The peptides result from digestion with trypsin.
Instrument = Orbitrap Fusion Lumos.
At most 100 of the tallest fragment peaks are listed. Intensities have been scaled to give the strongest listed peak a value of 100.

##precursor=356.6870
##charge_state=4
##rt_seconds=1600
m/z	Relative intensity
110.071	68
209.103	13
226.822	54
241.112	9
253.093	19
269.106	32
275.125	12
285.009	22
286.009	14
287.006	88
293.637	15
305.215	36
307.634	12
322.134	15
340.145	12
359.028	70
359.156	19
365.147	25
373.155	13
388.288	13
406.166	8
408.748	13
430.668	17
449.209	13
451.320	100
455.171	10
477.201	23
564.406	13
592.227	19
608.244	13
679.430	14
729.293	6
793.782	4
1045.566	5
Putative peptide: MHHAMHDLK(tmtpro), probability 99%
Modifications: a TMTpro tag on K9
Formula: C55[13C]7H99N17[15N]2O15S2
Theoretical neutral mass: 1422.7185 Da
Error: +0.3 ppm
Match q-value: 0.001
Measured neutral mass: 1422.719 Da
Order not fixed by the main ion series: M1-H2
Fragment matches: 110.071 is immonium H; 241.112 is a2; 269.106 is b2; 305.215 is whole tag; 340.145 is HAM internal; 373.155 is b6++; 406.166 is b3; 408.748 is y4++; 430.668 is b7++; 449.209 is a4; 451.320 is y1; 455.171 is AMHD internal; 477.201 is b4; 564.406 is y2; 608.244 is b5; 679.430 is y3